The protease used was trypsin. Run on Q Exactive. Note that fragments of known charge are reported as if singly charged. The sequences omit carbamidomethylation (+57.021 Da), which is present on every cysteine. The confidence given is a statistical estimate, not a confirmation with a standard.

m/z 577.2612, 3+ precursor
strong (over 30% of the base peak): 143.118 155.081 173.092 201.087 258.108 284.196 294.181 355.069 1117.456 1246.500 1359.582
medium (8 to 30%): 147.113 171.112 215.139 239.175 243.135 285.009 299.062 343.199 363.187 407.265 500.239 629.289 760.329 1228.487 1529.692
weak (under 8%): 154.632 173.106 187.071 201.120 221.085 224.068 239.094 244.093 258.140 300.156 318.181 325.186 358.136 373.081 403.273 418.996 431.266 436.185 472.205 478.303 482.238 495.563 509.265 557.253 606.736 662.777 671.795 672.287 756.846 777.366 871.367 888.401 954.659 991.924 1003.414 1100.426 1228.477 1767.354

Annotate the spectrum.
147.11 (y1); 363.19 (y3); 629.29 (y5); 760.33 (y6); 1003.41 (y8); 1117.46 (y9); 1246.50 (y10); 1359.58 (y11); 1529.69 (y13); 201.09 (b2); 258.11 (b3); 482.24 (y4-H2O); 871.37 (y7-NH3); 436.19 (y7-NH3 2+); 1100.43 (y9-NH3); 1228.49 (y10-H2O); 173.09 (a2); 143.12 (internal-GI-CO); 171.11 (internal-GI); 187.07 (internal-EG); 215.14 (internal-LE-CO); 243.14 (internal-LE); 244.09 (internal-EN); 284.20 (internal-GIL); 300.16 (internal-EGI); 358.14 (internal-NDQ); 472.21 (internal-LEND)

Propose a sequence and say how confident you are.
AEGILENDQMEHSEK, 0.99

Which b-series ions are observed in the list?
b2 and b3.